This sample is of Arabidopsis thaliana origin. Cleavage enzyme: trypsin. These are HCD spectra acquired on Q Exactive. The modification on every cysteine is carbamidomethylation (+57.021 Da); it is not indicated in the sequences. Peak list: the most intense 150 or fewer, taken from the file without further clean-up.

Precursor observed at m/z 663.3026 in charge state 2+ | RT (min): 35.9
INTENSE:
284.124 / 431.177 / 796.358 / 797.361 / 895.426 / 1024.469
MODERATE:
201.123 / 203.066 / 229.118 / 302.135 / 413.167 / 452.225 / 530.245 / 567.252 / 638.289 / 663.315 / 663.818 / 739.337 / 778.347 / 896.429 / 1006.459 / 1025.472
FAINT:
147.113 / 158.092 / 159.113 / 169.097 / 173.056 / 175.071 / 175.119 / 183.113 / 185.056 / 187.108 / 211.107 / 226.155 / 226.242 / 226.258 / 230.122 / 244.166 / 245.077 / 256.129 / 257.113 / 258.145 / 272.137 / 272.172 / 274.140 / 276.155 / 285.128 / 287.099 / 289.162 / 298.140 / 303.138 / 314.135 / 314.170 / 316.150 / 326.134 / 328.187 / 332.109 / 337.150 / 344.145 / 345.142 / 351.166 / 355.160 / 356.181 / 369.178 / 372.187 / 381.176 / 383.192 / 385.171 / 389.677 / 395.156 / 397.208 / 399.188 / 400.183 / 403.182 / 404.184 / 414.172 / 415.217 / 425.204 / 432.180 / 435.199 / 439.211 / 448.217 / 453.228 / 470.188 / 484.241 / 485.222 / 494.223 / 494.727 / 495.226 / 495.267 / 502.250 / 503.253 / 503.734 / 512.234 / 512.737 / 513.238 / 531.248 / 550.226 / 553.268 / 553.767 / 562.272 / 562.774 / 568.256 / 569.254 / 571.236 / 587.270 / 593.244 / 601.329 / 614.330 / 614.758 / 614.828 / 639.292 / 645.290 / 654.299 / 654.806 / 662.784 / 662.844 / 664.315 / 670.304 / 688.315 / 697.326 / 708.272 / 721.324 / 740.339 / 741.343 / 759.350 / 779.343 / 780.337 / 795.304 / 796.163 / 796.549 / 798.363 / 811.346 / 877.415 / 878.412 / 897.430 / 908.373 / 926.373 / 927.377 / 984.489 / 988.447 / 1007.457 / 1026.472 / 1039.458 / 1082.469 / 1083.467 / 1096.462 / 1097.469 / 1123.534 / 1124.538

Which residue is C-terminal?
Arginine (R).

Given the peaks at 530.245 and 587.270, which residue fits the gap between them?
A gap of 57.025 fits glycine (G), residue mass 57.021.

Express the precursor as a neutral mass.
A neutral mass of 1324.591 Da follows from (m/z − 1.00728) × 2.

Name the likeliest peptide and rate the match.
DSVEVGTADYNR
Confidence in the match: 99%

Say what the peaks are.
796.358 -> y7; 895.426 -> y8; 284.124 -> b3-H2O; 431.177 -> b4; 1024.469 -> y9; 797.361 -> y7 isotope; 896.429 -> y8 isotope; 229.118 -> int(VE); 739.337 -> y6; 302.135 -> b3; 1025.472 -> y9 isotope; 638.289 -> y5; 452.225 -> y3; 203.066 -> b2; 567.252 -> y4; 530.245 -> b5; 201.123 -> int(VE-CO); 778.347 -> y7-H2O; 1006.459 -> y9-H2O; 413.167 -> b4-H2O; 403.182 -> a4; 432.180 -> b4 isotope; 512.234 -> b5-H2O; 654.299 -> prec-H2O²⁺; 639.292 -> y5 isotope; 740.339 -> y6 isotope; 877.415 -> y8-H2O; 1007.457 -> y9-H2O isotope; 175.071 -> a2; 316.150 -> int(SVE); 175.119 -> y1; 285.128 -> b3-H2O isotope; 274.140 -> a3; 328.187 -> int(VEV); 502.250 -> a5; 289.162 -> y2; 187.108 -> int(SV); 878.412 -> y8-H2O isotope; 185.056 -> b2-H2O; 562.272 -> y10²⁺; 654.806 -> prec-H2O²⁺ isotope; 568.256 -> y4 isotope; 453.228 -> y3 isotope; 1123.534 -> y10; 503.734 -> y9-H2O²⁺; 159.113 -> int(SV-CO); 211.107 -> int(VE-H2O); 531.248 -> b5 isotope; 553.268 -> y10-H2O²⁺; 303.138 -> b3 isotope; 439.211 -> y8-H2O²⁺; 798.363 -> y7 2nd isotope; 389.677 -> y7-H2O²⁺; 587.270 -> b6; 298.140 -> int(SVE-H2O); 230.122 -> int(VE) isotope; 513.238 -> b5-H2O isotope; 1124.538 -> y10 isotope; 897.430 -> y8 2nd isotope; 741.343 -> y6 2nd isotope; 670.304 -> b7-H2O; 562.774 -> y10²⁺ isotope; 1026.472 -> y9 2nd isotope; 688.315 -> b7; 448.217 -> y8²⁺; 414.172 -> b4-H2O isotope; 569.254 -> y4 2nd isotope; 272.137 -> y2-NH3; 158.092 -> y1-NH3; 435.199 -> y3-NH3; 553.767 -> y10-H2O²⁺ isotope; 503.253 -> a5 isotope; 258.145 -> int(VGT); 550.226 -> y4-NH3; 404.184 -> a4 isotope; 721.324 -> y6-H2O; 415.217 -> int(SVEV); 345.142 -> int(GTAD); 169.097 -> int(SV-H2O); 759.350 -> b8